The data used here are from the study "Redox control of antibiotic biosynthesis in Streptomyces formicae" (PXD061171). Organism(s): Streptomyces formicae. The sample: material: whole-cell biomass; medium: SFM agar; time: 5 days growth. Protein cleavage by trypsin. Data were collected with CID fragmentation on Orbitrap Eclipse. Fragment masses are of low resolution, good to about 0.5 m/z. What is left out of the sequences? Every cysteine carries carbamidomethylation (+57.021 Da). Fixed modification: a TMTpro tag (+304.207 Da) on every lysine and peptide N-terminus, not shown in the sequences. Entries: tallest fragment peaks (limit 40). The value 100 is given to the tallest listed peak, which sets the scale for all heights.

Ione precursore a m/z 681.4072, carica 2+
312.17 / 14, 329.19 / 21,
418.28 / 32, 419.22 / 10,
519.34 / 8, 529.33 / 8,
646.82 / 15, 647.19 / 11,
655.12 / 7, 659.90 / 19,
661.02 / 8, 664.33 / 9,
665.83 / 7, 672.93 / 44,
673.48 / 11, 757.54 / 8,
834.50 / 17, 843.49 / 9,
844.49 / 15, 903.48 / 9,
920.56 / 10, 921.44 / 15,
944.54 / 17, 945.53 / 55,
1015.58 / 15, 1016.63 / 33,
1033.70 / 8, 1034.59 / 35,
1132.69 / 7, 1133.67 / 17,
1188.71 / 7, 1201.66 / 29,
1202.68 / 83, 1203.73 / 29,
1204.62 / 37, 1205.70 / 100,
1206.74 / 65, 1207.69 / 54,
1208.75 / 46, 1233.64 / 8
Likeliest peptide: LTSQVSLPGR
Match confidence: 99%
Also possible: none
PTMs: only the fixed ones; Chemical formula: C53[13C]7H105N15[15N]2O18; Observed mass: 1360.800 Da; Stretches of unproven order: S3-V5, P8-R10
Identified fragments: {"312.17": "y(3)-NH3", "329.19": "y(3)", "418.28": "b(1)", "419.22": "b(1) 13C", "519.34": "b(2)", "529.33": "y(5)", "843.49": "y(8)", "903.48": "b(6)-NH3", "920.56": "b(6)", "944.54": "y(9)", "1015.58": "b(7)-H2O", "1016.63": "b(7)-NH3", "1033.70": "b(7)"}